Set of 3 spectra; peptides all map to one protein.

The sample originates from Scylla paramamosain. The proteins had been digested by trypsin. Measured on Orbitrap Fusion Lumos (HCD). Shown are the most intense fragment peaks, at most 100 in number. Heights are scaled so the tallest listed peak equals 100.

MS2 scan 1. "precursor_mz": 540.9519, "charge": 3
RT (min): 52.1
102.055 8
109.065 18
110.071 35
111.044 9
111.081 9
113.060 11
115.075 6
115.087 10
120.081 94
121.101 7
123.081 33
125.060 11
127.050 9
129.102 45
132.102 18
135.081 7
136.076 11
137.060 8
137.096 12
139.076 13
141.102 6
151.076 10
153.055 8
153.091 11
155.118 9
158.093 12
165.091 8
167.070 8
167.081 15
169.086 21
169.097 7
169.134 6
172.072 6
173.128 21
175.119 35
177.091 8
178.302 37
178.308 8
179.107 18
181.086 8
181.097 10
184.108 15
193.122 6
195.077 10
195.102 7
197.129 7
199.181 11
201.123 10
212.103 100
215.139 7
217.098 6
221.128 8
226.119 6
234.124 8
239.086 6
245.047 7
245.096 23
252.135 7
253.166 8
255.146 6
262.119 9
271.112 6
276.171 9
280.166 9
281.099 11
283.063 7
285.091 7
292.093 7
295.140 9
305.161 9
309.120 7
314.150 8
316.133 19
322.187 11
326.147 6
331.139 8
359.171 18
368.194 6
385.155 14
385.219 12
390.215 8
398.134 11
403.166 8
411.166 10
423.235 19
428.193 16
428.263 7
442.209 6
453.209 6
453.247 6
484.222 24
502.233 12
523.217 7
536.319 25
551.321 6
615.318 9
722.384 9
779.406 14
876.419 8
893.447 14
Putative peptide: M(ox)PASVIINGGELTFR 99%
What each peak is: 102.055 = imm E, 120.081 = imm F, 158.093 = y1-NH3, 175.119 = y1, 181.097 = b2-CH4SO, 217.098 = a2, 245.096 = b2, 252.135 = b3-CH4SO, 305.161 = y2-NH3, 316.133 = b3, 322.187 = y2, 385.155 = b4-H2O, 403.166 = b4, 423.235 = y3, 484.222 = b5-H2O, 502.233 = b5, 536.319 = y4, 551.321 = b6-CH4SO, 615.318 = b6, 722.384 = y6, 779.406 = y7, 876.419 = y8-NH3, 893.447 = y8

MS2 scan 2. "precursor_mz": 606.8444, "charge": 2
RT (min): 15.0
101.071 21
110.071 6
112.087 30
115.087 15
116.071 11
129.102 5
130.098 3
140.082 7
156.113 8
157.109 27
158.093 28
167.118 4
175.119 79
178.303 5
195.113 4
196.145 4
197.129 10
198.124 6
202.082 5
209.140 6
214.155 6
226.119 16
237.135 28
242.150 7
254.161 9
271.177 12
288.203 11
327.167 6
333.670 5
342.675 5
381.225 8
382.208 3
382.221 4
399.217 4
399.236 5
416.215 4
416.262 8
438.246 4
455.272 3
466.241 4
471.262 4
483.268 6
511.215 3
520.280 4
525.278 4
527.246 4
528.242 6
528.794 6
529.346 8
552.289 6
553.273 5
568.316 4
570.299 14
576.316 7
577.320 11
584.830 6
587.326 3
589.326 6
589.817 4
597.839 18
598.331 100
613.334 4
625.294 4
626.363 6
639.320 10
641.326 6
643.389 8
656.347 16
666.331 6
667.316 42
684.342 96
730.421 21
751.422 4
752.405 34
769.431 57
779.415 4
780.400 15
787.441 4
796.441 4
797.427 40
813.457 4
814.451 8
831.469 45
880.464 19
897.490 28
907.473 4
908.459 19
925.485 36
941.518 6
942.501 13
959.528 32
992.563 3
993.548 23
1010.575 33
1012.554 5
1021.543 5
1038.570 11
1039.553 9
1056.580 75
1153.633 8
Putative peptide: RPQTSNIQIR 99%
What each peak is: 101.071 = imm Q, 112.087 = imm R-NH3, 157.109 = y1-H2O, 158.093 = y1-NH3, 175.119 = y1, 198.124 = int. PQ-CO, 202.082 = int. SN, 214.155 = int. IQ-CO, 226.119 = int. PQ, 237.135 = b2-NH3, 242.150 = int. IQ, 254.161 = b2, 271.177 = y2-NH3, 288.203 = y2, 327.167 = int. PQT, 333.670 = b6-H2O(2+), 342.675 = b6(2+), 382.221 = b3, 399.217 = b7(2+), 399.236 = y3-NH3, 416.215 = int. TSNI, 416.262 = y3, 455.272 = a4, 466.241 = b4-NH3, 471.262 = y8-H2O(2+), 483.268 = b4, 520.280 = y9-NH3(2+), 528.242 = int. PQTSN, 528.794 = y9(2+), 529.346 = y4, 552.289 = b5-H2O, 553.273 = b5-NH3, 570.299 = b5, 597.839 = prec-H2O(2+), 598.331 = prec-NH3(2+), 626.363 = y5-NH3, 641.326 = int. PQTSNI, 643.389 = y5, 656.347 = a6, 666.331 = b6-H2O, 667.316 = b6-NH3, 684.342 = b6, 730.421 = y6, 769.431 = a7, 779.415 = b7-H2O, 780.400 = b7-NH3, 797.427 = b7, 813.457 = y7-H2O, 831.469 = y7, 897.490 = a8, 907.473 = b8-H2O, 908.459 = b8-NH3, 925.485 = b8, 941.518 = y8-H2O, 942.501 = y8-NH3, 959.528 = y8, 1010.575 = a9, 1021.543 = b9-NH3, 1038.570 = b9, 1039.553 = y9-NH3, 1056.580 = y9

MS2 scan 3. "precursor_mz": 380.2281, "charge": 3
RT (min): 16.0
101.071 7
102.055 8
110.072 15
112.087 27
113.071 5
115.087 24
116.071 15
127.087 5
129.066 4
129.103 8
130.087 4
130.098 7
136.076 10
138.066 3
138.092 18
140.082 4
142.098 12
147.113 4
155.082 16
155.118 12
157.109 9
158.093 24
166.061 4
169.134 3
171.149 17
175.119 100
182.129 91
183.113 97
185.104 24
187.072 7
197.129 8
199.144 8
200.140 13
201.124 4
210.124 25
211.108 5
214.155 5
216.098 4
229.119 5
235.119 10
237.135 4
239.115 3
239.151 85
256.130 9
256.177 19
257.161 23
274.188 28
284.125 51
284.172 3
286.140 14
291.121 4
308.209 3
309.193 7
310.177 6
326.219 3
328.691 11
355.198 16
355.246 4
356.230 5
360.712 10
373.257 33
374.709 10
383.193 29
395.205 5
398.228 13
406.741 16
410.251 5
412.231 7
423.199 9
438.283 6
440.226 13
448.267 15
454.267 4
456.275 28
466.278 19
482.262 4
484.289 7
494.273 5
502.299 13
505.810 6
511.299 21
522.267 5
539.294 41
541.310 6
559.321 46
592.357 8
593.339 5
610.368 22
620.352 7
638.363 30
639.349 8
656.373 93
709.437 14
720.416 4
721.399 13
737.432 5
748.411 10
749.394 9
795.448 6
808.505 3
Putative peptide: QVVRPGEVVR 99%
What each peak is: 101.071 = a1, 102.055 = imm E, 112.087 = imm R-NH3, 157.109 = y1-H2O, 158.093 = y1-NH3, 175.119 = y1, 200.140 = a2, 210.124 = b2-H2O, 211.108 = b2-NH3, 256.177 = y2-H2O, 257.161 = y2-NH3, 274.188 = y2, 284.125 = int. PGE, 286.140 = int. GEV, 309.193 = b3-H2O, 310.177 = b3-NH3, 328.691 = y6(2+), 355.246 = y3-H2O, 356.230 = y3-NH3, 373.257 = y3, 374.709 = b7-H2O(2+), 383.193 = int. PGEV, 398.228 = y7-NH3(2+), 406.741 = y7(2+), 410.251 = int. VRPG, 440.226 = int. RPGE, 456.275 = y8(2+), 466.278 = b4-NH3, 482.262 = int. PGEVV, 484.289 = y4-H2O, 502.299 = y4, 505.810 = y9(2+), 541.310 = y5-H2O, 559.321 = y5, 620.352 = b6-NH3, 638.363 = y6-H2O, 639.349 = y6-NH3, 656.373 = y6, 748.411 = b7-H2O, 749.394 = b7-NH3, 795.448 = y7-NH3

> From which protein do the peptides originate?
Basement membrane-specific heparan sulfate proteoglycan core protein (O3P69_003490, A0AAW0UMJ9).